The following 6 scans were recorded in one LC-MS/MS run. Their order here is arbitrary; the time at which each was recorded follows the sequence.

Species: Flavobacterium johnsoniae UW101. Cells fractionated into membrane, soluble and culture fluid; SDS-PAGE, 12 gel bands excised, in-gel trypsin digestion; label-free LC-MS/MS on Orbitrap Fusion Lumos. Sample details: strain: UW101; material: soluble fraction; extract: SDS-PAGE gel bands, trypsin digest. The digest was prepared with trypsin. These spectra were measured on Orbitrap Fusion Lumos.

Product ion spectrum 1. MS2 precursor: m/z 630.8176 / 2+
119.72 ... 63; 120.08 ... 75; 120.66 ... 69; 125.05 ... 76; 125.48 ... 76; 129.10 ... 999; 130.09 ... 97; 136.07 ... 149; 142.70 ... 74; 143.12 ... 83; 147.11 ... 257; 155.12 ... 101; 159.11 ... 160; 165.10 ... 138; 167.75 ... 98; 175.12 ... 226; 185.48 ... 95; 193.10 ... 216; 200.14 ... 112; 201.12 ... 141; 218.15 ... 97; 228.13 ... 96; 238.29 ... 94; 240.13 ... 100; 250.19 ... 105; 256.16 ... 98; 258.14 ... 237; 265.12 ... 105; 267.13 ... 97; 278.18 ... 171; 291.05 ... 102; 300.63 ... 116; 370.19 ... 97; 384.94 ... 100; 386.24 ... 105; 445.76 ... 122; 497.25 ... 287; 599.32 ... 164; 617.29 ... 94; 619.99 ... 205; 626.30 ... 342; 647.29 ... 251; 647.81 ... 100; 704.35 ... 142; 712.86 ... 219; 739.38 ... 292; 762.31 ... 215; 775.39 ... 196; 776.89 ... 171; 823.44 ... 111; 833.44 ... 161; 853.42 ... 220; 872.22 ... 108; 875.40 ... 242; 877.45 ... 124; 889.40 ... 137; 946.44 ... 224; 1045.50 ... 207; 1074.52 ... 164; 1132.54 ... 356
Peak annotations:
- y(1) +R, 175.12
- y(5), 647.29
- y(6) +D, 762.31
- y(7) +L, 875.40
- y(8) +A, 946.44
- y(9) +V, 1045.50
- y(10) +S, 1132.54
- b(4), 386.24
Leading candidate: KSVALDSC(cam)PQR
Chance of being right: 0.99
RT: 20.3 min

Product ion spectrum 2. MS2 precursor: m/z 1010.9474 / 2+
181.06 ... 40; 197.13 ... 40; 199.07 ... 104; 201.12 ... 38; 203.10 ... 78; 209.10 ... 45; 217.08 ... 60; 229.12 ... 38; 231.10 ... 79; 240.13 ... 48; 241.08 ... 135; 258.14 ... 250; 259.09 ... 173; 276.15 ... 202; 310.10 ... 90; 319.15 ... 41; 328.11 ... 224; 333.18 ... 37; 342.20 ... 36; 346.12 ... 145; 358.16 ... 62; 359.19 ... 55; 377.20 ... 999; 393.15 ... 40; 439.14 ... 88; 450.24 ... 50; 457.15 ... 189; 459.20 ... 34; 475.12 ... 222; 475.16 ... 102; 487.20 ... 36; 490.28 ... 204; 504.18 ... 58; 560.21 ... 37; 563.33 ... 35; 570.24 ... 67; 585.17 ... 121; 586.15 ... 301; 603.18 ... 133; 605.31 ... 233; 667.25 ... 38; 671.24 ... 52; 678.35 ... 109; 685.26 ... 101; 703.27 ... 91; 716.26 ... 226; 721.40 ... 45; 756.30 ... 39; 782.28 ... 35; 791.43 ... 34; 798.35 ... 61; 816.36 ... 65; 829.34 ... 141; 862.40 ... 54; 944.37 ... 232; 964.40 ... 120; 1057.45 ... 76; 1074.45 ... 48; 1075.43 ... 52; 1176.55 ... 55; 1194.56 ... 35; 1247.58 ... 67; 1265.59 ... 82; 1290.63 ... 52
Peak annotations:
- y(2) +EK, 276.15
- y(3) +T, 377.20
- y(4) +I, 490.28
- y(5) +D, 605.31
- y(6) +C(triox), 756.30
- y(8) +HA, 964.40
- b(2) +ES, 217.08
- b(3) +E, 346.12
- b(4) +E, 475.16
- b(6) +ID, 703.27
- b(7) +L, 816.36
- b(10) +IQH, 1194.56
- b(11) +A, 1265.59
- y(2)-H2O, 258.14
- y(3)-H2O, 359.19
- y(9)-H2O, 1074.45
- y(9)-NH3, 1075.43
- b(2)-H2O, 199.07
- b(3)-H2O, 328.11
- b(4)-H2O, 457.15
- b(5)-H2O, 570.24
- b(6)-H2O, 685.26
- b(7)-H2O, 798.35
- b(10)-H2O, 1176.55
- b(11)-H2O, 1247.58
- internal ID-CO, 201.12
- internal TE-CO, 203.10
- internal HA, 209.10
- internal ID, 229.12
- internal TE, 231.10
- internal EE-H2O, 241.08
- internal EE, 259.09
- internal IDL, 342.20
- internal EID, 358.16
- internal IQHA, 450.24
- internal SEEI, 459.20
- internal HAC(triox)D, 475.12
- internal EEID, 487.20
Leading candidate: ESEEIDLIQHAC(triox)DITEK
Chance of being right: 0.90
RT: 35.3 min

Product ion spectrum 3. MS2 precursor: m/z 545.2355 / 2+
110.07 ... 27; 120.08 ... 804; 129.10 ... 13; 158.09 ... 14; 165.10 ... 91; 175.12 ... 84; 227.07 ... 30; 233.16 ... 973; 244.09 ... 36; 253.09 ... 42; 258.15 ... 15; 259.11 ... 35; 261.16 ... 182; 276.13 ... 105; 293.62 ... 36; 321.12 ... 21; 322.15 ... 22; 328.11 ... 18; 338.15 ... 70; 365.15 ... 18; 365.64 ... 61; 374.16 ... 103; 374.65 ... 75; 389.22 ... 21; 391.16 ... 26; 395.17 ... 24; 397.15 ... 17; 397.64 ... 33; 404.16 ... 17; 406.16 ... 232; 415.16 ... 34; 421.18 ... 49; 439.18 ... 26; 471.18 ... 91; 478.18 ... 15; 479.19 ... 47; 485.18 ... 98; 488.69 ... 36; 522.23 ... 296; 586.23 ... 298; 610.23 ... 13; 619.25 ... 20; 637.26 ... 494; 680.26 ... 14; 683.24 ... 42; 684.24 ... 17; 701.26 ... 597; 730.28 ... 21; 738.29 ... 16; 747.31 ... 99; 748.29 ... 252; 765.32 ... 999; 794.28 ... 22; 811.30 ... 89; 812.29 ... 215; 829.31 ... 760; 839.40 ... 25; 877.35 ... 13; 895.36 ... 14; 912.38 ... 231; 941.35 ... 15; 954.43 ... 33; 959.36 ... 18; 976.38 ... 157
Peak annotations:
- y(1) +R, 175.12
- y(2) +M(diox), 338.15
- y(3) +M(ox), 485.18
- y(4) +T, 586.23
- y(4)(2+), 293.62
- y(5) +D, 701.26
- y(6) +Q, 829.31
- y(6)(2+), 415.16
- y(7) +F, 976.38
- y(7)(2+), 488.69
- b(2) +LF, 261.16
- b(3) +Q, 389.22
- y(1)-NH3, 158.09
- y(2)-NH3, 321.12
- y(3)-CH4SO, 421.18
- y(4)-CH4SO, 522.23
- y(5)-CH4SO, 637.26
- y(5)-H2O, 683.24
- y(6)-CH4SO, 765.32
- y(6)-H2O, 811.30
- y(6)-NH3, 812.29
- y(6)-H2O(2+), 406.16
- y(7)-CH4SO, 912.38
- y(7)-NH3, 959.36
- a(2), 233.16
- internal QD, 244.09
- internal FQ, 276.13
- internal FQD, 391.16
- immonium F, 120.08
Leading candidate: LFQDTM(ox)M(diox)R
Chance of being right: 0.90
RT: 23.9 min

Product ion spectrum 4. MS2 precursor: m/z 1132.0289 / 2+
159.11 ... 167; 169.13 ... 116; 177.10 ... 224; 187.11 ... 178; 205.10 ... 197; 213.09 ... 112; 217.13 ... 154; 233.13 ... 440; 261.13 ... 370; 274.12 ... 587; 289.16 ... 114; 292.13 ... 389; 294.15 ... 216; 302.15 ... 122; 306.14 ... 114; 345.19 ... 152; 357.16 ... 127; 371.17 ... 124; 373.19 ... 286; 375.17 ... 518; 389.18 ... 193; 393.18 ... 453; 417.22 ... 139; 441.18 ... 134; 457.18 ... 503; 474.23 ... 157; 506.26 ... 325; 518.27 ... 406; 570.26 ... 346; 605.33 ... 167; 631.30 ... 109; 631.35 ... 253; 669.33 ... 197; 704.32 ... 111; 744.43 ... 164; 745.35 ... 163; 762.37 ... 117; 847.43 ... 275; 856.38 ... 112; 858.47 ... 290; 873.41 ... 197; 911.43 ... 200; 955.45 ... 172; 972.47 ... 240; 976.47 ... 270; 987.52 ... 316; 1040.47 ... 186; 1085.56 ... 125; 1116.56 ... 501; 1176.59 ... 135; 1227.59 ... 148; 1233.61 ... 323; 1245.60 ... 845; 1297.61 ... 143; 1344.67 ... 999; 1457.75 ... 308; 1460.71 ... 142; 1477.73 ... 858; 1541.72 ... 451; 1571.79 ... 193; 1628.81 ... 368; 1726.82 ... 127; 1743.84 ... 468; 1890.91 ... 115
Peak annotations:
- y(2) +M(ox)K, 294.15
- y(3) +M(diox), 457.18
- y(4) +I, 570.26
- y(5) +V, 669.33
- y(7) +NQ, 911.43
- y(8) +E, 1040.47
- y(11) +GSI, 1297.61
- y(13) +PF, 1541.72
- y(15) +TT, 1743.84
- b(2) +GF, 205.10
- b(3) +S, 292.13
- y(3)-CH4SO, 393.18
- y(4)-CH4SO, 506.26
- y(5)-CH4SO, 605.33
- y(7)-CH4SO, 847.43
- y(8)-CH4SO, 976.47
- y(10)-CH4SO, 1176.59
- y(11)-CH4SO, 1233.61
- y(13)-CH4SO, 1477.73
- b(3)-H2O, 274.12
- b(4)-H2O, 373.19
- b(7)-H2O, 704.32
- a(2), 177.10
- internal PFG, 302.15
- internal PFGS, 389.18
- internal PFGSIE, 631.30
Leading candidate: GFSVETTPFGSIENQVIM(diox)M(ox)K
Chance of being right: 0.90
RT: 41.4 min

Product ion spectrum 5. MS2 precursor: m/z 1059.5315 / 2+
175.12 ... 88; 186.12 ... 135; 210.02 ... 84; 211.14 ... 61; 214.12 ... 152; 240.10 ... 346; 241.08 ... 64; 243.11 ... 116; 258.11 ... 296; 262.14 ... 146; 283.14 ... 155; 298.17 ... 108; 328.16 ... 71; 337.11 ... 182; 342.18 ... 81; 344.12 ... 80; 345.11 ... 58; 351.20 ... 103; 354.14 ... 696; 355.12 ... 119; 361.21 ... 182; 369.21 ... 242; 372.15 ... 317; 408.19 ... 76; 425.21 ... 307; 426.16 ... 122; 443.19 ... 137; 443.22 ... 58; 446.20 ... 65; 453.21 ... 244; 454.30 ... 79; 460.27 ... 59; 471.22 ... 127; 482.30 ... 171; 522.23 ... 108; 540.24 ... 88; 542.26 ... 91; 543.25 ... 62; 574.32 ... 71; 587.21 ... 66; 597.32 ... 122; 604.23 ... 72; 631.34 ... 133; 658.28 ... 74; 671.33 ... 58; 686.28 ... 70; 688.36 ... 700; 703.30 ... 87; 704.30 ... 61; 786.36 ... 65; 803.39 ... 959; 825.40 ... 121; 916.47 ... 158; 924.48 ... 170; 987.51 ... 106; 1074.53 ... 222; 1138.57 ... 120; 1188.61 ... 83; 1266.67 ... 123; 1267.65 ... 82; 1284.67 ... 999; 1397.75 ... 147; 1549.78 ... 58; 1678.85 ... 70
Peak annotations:
- y(2) +DK, 262.14
- y(3) +V, 361.21
- y(4) +V, 460.27
- y(5) +N, 574.32
- y(6) +G, 631.34
- y(7) +G, 688.36
- y(8) +N(deam), 803.39
- y(9) +I, 916.47
- y(10) +A, 987.51
- y(11) +S, 1074.53
- y(13) +PL, 1284.67
- y(14) +I, 1397.75
- b(2) +EQ, 258.11
- b(3) +N, 372.15
- b(4) +V, 471.22
- y(7)-NH3, 671.33
- y(8)-NH3, 786.36
- y(13)-H2O, 1266.67
- y(13)-NH3, 1267.65
- b(2)-H2O, 240.10
- b(2)-NH3, 241.08
- b(3)-H2O, 354.14
- b(3)-NH3, 355.12
- b(4)-H2O, 453.21
- b(5)-H2O, 540.24
- b(6)-H2O, 703.30
- a(4), 443.22
- internal NV-CO, 186.12
- internal IP, 211.14
- internal NV, 214.12
- internal QN, 243.11
- internal PLS, 298.17
- internal GGNV, 328.16
- internal QNV, 342.18
- internal N(deam)GGN, 344.12
- internal PLSA, 369.21
- internal PLSAI, 482.30
- internal PLSAIN(deam), 597.32
Leading candidate: EQNVSYIPLSAIN(deam)GGNVVDK
Chance of being right: 0.99
RT: 39.4 min

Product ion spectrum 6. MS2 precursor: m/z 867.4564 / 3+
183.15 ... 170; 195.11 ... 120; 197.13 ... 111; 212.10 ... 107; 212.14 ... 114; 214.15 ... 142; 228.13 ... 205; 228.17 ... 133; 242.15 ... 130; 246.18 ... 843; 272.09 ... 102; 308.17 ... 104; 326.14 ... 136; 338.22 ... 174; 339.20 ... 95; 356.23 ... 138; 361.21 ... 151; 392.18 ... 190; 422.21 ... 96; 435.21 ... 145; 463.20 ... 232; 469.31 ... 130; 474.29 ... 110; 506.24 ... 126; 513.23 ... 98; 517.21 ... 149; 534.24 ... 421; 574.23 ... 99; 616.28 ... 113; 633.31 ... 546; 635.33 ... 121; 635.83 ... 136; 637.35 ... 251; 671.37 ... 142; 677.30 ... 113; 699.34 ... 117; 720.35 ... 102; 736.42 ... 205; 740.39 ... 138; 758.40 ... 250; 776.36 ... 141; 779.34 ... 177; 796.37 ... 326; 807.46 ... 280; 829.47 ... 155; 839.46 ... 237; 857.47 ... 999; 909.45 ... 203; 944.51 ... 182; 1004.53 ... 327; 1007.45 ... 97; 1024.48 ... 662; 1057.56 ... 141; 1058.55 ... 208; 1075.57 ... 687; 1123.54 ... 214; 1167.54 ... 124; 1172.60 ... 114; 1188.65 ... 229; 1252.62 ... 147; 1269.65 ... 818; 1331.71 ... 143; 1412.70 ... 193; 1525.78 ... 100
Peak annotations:
- y(2) +VK, 246.18
- y(3) +D, 361.21
- y(4) +L, 474.29
- y(5) +Y, 637.35
- y(6) +V, 736.42
- y(7) +A, 807.46
- y(8) +H, 944.51
- y(9) +N, 1058.55
- y(10) +N, 1172.60
- y(11) +P, 1269.65
- y(11)(2+), 635.33
- y(12) +E(me), 1412.70
- y(13) +I, 1525.78
- b(2) +KV, 228.17
- b(3) +Q, 356.23
- b(4) +L, 469.31
- b(6) +SD, 671.37
- b(7) +S, 758.40
- b(8) +V, 857.47
- b(9) +F, 1004.53
- b(10) +A, 1075.57
- b(11) +I, 1188.65
- b(12) +E(me), 1331.71
- y(11)-NH3, 1252.62
- b(3)-H2O, 338.22
- b(3)-NH3, 339.20
- b(7)-H2O, 740.39
- b(8)-H2O, 839.46
- b(10)-H2O, 1057.56
- a(8), 829.47
- internal PN, 212.10
- internal QL-CO, 214.15
- internal VQ, 228.13
- internal QL, 242.15
- internal HAV, 308.17
- internal PNN, 326.14
- internal YLD, 392.18
- internal NHAV, 422.21
- internal PNNH, 463.20
- internal PNNHA, 534.24
- internal PNNHAV, 633.31
- y(11)(2+) isotope, 635.83
Leading candidate: KVQLSDSVFAIE(me)PNNHAVYLDVK
Chance of being right: 0.90
RT: 36.6 min